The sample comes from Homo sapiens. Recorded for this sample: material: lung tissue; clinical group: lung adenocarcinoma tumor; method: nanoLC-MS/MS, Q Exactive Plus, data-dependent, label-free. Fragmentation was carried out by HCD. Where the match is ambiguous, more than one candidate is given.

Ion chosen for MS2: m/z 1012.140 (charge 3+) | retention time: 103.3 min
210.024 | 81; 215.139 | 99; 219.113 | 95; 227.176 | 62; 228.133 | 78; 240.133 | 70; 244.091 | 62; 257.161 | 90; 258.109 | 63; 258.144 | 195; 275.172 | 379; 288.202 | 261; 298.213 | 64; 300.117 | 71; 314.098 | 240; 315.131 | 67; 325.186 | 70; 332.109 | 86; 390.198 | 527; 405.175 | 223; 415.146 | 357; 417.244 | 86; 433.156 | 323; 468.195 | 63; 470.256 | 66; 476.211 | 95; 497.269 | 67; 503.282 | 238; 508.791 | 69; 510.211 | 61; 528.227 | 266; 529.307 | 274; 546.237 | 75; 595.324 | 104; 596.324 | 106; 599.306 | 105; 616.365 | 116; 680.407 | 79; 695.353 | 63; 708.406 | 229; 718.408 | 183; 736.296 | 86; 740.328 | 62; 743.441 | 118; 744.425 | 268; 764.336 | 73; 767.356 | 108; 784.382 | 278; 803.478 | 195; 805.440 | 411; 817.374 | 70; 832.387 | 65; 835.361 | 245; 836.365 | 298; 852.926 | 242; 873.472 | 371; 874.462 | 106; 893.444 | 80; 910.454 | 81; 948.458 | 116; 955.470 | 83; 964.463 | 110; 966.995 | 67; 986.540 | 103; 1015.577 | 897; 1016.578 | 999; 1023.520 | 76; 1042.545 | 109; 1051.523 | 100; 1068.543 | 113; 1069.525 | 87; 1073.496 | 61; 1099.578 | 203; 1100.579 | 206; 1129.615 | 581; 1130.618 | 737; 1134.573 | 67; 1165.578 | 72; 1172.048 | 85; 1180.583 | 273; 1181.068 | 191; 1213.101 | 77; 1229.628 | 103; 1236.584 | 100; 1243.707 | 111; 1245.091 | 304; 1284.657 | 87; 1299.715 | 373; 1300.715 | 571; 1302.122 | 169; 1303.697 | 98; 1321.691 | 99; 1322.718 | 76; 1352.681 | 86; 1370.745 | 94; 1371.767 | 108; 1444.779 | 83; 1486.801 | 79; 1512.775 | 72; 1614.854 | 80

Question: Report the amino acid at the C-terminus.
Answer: K = lysine.

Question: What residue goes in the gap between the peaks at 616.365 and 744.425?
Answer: The spacing comes out at 128.060. That corresponds to glutamine (Q), residue mass 128.059.

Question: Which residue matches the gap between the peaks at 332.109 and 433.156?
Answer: Delta = 101.047; match: threonine (T) (residue mass 101.048).

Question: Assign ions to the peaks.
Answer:
275.17 → y(2) +QK
390.20 → y(3) +D
503.28 → y(4) +I
616.37 → y(5) +L
744.43 → y(6) +Q
873.47 → y(7) +E
986.54 → y(8) +L
1100.58 → y(9) +N
1229.63 → y(10) +E
852.93 → y(14)++
1023.52 → y(17)++ +NNI
1180.58 → y(20)++ +NEA
1245.09 → y(21)++ +E
332.11 → b(3) +DSE
433.16 → b(4) +T
546.24 → b(5) +L
257.16 → y(2)-H2O
258.14 → y(2)-NH3
1172.05 → y(20)-NH3++
1213.10 → y(21)-CH4SO++
1236.58 → y(21)-NH3++
314.10 → b(3)-H2O
415.15 → b(4)-H2O
528.23 → b(5)-H2O
315.13 → NEA internal

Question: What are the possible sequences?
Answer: DSETLENEANNIKM[+15.9949]EAENLEQLIDQK (confidence 0.99)

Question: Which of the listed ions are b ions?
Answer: b3, b4 and b5.

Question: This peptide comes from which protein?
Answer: Laminin subunit gamma-1 (LAMC1, P11047), residues 1278 to 1303.

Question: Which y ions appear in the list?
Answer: y2, y3, y4, y5, y6, y7, y8, y9, y10, y14, y17, y20 and y21.

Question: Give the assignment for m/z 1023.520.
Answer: The signal at m/z 1023.520 corresponds to y(17)++, namely the last 17 residues (NNIKMEAENLEQLIDQK), charge 2+.